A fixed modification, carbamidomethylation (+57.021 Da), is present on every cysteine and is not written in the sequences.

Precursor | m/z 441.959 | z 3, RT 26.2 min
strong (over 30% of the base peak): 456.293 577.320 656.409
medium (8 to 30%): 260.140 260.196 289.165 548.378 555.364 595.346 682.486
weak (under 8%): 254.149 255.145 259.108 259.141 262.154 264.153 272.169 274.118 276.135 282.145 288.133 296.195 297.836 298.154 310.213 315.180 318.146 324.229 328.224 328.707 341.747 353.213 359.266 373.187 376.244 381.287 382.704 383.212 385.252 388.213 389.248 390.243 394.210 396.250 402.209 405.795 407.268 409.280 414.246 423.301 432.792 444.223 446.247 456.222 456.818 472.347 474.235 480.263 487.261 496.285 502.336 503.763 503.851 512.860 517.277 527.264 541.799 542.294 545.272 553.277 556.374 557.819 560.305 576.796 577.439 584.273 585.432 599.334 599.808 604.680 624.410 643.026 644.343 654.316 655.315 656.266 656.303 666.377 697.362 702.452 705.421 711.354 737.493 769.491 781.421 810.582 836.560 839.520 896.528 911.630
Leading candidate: EVALTKPIIVIK
Reliability: very likely, 90%
Mods: none | Chemical formula: C63H114N14O16 | Calculated monoisotopic mass: 1322.8537 Da | Share of listed intensity explained: 14% | Backbone bonds with an ion: 9 of 11 | Taxon: Myxococcus xanthus | Order not shown by the fragments: E1-V2, I11-K12
Fragment matches: 260.20 (y2 +IK) | 359.27 (y3 +V) | 472.35 (y4 +I) | 585.43 (y5 +I) | 682.49 (y6 +P) | 341.75 (y6^2) | 810.58 (y7 +K) | 405.80 (y7^2) | 911.63 (y8 +T) | 512.86 (y9^2 +L) | 548.38 (y10^2 +A) | 503.85 (y9-H2O^2) | 282.15 (b3-H2O)
Probable second peptide in the scan: APFQTVLDWKPPHAR [z=4] - 383.21 (y3) | 444.22 (b4) | 545.27 (b5) | 577.32 (y5) | 644.34 (b6)

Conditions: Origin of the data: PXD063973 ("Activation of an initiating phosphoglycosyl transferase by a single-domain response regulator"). The biological material was derived from Myxococcus xanthus DK 1622. Cells grown exponentially in 1% CTT broth; whole-cell SLS lysis, trypsin digest and DIA, or biotin labelling, streptavidin pull-down and on-bead digest with DDA; nanoLC C18, Orbitrap Exploris 480, HCD. Experimental condition: strain: DK1622 background; material: cells. Digestion enzyme: trypsin. Fragment spectra were generated by HCD and measured on Orbitrap Exploris 480.